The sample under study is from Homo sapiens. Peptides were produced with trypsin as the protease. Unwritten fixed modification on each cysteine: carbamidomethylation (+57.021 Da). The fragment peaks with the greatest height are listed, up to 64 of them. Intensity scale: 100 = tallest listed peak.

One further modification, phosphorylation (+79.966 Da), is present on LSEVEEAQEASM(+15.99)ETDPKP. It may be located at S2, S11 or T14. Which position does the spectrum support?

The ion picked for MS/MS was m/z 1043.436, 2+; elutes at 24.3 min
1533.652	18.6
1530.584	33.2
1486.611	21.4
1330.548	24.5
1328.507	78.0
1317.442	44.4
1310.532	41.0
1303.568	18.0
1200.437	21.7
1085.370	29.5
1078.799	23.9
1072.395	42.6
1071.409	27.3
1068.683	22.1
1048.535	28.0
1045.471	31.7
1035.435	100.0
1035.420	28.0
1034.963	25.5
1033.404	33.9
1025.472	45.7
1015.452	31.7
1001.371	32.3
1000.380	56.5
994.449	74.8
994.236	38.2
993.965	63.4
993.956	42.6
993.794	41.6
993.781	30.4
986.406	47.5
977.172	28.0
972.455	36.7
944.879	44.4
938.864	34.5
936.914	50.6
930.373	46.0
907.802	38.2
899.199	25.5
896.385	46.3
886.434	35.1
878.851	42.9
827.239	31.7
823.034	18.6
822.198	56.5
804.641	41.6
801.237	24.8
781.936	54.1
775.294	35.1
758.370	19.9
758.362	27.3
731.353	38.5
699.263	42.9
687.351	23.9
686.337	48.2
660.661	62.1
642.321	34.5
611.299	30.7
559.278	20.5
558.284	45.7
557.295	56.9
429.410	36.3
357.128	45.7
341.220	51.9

Judged by y(5) at 557.295 and y(6) at 686.337, the fit is to S11 and not to T14. Judged by b(5) at 558.284, y(8) at 1000.380 and y(11) at 1328.507, the fit is to S11 and not to S2. The answer is S11, corresponding to LSEVEEAQEAS(+79.97)M(+15.99)ETDPKP.

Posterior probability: 0.95
Peak labels: y(3) = 341.220; y(5) = 557.295; b(5) = 558.284; y(6) = 686.337; b(7) = 758.362; y(15)^2 = 878.851; b(17)-H3PO4^2 = 936.914; parent-H3PO4^2 = 994.449; y(8) = 1000.380; b(9) = 1015.452; y(9) = 1071.409; y(10) = 1200.437; y(11) = 1328.507